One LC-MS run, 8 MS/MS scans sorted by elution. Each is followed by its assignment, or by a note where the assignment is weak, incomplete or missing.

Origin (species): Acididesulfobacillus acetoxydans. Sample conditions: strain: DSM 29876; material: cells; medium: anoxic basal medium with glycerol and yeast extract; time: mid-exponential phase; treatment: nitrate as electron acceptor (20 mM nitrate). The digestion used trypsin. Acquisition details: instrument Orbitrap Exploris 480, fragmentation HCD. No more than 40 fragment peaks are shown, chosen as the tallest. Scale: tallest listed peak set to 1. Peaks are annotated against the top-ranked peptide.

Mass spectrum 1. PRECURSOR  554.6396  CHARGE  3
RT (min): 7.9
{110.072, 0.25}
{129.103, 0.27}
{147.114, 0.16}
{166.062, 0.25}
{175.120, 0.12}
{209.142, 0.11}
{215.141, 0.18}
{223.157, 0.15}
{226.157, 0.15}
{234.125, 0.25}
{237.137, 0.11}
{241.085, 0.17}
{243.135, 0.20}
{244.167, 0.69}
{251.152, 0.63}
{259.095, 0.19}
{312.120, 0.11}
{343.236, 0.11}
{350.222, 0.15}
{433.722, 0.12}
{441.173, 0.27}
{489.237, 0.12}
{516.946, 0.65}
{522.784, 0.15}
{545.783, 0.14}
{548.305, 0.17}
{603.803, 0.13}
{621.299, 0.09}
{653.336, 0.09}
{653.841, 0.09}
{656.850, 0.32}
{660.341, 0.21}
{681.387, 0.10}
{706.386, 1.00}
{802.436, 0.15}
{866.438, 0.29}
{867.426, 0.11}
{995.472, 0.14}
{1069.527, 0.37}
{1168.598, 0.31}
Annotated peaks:
147.114,y1 +K
244.167,y2 +P
343.236,y3 +V
656.850,y11^2+
706.386,y12^2+ +V
516.946,y13^3+ +H
251.152,b2 +LH
350.222,b3 +V
660.341,b11^2+
129.103,y1-18
226.157,y2-18
223.157,a2
209.142,int HV-28
237.137,int HV
110.072,Imm-H
Call: LHVSERPEKQDVPK
Conf.: 0.90
Not ruled out: none
Modified residues: none; Chemical formula: C72H120N22O23; Organism: Acididesulfobacillus acetoxydans

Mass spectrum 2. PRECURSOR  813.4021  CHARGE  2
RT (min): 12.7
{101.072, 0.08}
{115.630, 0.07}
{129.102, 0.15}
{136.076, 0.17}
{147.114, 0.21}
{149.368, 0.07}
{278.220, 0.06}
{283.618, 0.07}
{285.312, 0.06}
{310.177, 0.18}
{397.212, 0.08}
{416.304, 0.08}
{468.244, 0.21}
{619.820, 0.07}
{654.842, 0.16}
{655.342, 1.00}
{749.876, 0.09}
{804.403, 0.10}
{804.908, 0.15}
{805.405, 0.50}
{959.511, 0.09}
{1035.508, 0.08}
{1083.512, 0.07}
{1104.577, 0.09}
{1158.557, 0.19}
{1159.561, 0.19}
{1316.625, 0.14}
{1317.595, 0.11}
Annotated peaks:
147.114,y1 +K
310.177,y2 +Y
397.212,y3 +S
468.244,y4 +A
1035.508,y9
1158.557,b10
1316.625,b12 +AS
129.102,y1-18
804.403,p-18^2+
101.072,Imm-Q
136.076,Imm-Y
804.908,p-18^2+ isotope
1159.561,b10 isotope
Call: LSQFDRPAQDASYK
Conf.: 0.90
Not ruled out: none
Modified residues: none; Chemical formula: C71H108N20O24; Organism: Acididesulfobacillus acetoxydans

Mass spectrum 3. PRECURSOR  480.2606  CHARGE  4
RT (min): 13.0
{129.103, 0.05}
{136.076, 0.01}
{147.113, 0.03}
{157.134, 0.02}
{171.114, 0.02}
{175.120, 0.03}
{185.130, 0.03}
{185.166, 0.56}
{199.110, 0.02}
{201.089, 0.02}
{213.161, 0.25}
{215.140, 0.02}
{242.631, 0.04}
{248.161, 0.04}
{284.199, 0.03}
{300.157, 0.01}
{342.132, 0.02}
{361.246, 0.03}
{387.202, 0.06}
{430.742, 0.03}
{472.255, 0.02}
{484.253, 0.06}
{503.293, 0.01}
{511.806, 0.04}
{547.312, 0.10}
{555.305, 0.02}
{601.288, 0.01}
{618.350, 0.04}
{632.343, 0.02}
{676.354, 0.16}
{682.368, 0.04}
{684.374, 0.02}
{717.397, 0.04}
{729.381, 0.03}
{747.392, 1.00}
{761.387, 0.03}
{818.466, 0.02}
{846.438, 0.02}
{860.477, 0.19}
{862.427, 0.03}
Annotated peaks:
175.120,y1 +R
387.202,y3 +PD
484.253,y4 +P
242.631,y4^2+
684.374,b6
511.806,b9^2+ +KPL
682.368,b12^2+ +PED
503.293,b9-17^2+
Call: ARDLVEKPLPEDAPPDR
Conf.: 0.90
Not ruled out: none
Modified residues: none; Chemical formula: C83H136N24O28; Organism: Acididesulfobacillus acetoxydans
Looks chimeric with: VLAEGELTK/2 at m/z 480.28, with y1 147.113, b2 213.161, y2 248.161, b3 284.199, y3 361.246, y5 547.312, y6 676.354, y7 747.392, y8 860.477

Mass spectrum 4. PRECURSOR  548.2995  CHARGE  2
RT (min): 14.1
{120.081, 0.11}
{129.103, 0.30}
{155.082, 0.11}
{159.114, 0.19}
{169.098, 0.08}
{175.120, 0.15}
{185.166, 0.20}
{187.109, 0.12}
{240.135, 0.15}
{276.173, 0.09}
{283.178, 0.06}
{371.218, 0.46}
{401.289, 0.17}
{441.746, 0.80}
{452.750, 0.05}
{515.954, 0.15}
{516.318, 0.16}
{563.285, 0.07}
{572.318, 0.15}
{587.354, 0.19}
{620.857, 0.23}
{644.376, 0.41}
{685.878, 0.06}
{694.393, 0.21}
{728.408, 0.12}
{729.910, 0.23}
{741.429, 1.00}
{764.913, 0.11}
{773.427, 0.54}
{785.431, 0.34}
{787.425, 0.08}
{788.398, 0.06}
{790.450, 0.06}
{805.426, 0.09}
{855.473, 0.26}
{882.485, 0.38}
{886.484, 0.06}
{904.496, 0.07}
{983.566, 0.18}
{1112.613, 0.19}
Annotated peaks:
129.103,y1-18
Call: IGAGGM[Oxidation]AIVYK
Conf.: 0.60
Not ruled out: none
Looks chimeric with: VSAFKEKNPGADIIR/3 at m/z 548.98, with y1 175.120, b2 187.109, y3 401.289, y4 516.318, y5 587.354, y6 644.376, y7 741.429, b7 790.450, y8 855.473, y9 983.566, y10 1112.613

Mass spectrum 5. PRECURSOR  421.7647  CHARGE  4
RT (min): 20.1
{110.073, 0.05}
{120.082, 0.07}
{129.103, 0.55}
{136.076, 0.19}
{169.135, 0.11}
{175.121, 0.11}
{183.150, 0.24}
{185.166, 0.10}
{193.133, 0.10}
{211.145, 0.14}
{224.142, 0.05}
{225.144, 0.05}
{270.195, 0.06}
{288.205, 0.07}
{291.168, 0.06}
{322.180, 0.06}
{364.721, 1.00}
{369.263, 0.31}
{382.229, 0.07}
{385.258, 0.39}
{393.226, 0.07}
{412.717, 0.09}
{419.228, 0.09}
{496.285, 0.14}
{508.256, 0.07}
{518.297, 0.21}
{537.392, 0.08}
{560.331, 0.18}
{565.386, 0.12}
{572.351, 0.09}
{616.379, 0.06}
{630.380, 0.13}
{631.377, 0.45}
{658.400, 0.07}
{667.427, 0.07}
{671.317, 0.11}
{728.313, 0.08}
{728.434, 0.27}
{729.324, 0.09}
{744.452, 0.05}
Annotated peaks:
175.121,y1 +R
288.205,y2 +L
385.258,y3 +P
193.133,y3^2+
382.229,y6^2+ +SYK
496.285,y8^2+ +LD
560.331,y9^2+ +K
658.400,y11^2+ +PV
270.195,b2 +RL
369.263,b3 +V
565.386,b5 +PV
537.392,a5
136.076,Imm-Y
Call: RLVPVKLDSYKPLR
Conf.: 0.99
Not ruled out: none
Modified residues: none; Chemical formula: C78H134N22O19; Organism: Acididesulfobacillus acetoxydans

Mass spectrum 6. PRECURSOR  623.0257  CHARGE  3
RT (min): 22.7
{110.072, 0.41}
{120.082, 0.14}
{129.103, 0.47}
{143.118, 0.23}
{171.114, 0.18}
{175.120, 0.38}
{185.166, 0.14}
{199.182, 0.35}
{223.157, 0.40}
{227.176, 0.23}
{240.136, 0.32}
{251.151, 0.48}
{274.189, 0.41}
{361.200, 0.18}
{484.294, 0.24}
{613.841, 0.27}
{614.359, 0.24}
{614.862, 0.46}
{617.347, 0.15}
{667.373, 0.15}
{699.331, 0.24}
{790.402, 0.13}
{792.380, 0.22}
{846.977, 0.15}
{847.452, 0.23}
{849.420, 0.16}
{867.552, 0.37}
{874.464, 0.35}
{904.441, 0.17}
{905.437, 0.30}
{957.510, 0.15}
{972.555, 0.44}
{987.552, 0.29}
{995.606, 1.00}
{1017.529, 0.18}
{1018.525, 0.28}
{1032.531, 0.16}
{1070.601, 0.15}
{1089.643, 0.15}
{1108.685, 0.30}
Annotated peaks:
175.120,y1 +R
957.510,b9
1070.601,b10 +L
846.977,b16^2+
667.373,y6-17
617.347,p-17^3+
Call: SLTDRGVEVLIANPARR
Conf.: 0.60
Not ruled out: none

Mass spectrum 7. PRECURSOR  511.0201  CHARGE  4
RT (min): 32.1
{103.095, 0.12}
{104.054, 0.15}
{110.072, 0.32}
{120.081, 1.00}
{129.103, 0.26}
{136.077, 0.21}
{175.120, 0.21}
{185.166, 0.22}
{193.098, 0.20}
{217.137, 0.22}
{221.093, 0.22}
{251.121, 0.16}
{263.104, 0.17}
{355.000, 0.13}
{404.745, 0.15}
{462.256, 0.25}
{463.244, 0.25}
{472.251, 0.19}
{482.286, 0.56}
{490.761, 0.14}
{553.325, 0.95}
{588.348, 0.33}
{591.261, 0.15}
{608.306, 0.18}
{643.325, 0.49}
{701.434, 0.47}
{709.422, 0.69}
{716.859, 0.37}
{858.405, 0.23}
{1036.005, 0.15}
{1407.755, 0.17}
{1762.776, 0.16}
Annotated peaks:
175.120,y1 +R
482.286,y4 +GLH
553.325,y5 +A
709.422,y7 +GV
404.745,y8^2+ +V
462.256,y9^2+ +D
858.405,b8
251.121,a2
263.104,int FD
104.054,Imm-M
110.072,Imm-H
120.081,Imm-F
Call: FMGHGVQTLFDVGVAGLHR
Conf.: 0.90
Not ruled out: none
Modified residues: none; Chemical formula: C92H141N27O24S; Organism: Acididesulfobacillus acetoxydans

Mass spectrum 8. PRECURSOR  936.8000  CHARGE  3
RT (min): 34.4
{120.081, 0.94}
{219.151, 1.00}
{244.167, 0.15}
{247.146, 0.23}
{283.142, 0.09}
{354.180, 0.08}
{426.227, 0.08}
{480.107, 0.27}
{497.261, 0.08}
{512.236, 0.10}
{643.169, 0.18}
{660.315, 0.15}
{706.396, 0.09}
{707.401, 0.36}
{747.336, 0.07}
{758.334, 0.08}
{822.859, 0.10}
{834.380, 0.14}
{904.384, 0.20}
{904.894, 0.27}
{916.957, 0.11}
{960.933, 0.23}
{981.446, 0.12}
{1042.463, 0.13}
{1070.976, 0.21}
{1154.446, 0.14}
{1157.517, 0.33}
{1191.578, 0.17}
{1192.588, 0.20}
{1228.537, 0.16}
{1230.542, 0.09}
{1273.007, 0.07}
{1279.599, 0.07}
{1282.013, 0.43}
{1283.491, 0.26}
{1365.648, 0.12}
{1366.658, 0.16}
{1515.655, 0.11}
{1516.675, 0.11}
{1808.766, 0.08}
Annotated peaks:
747.336,y7
834.380,y8 +S
981.446,y9 +F
1191.578,y11 +PI
1365.648,y13 +SS
120.081,Imm-F
1192.588,y11 isotope
1366.658,y13 isotope
Call: LTFDSITAQPGQAISSPIFSGNTEGNR
Conf.: 0.60
Not ruled out: none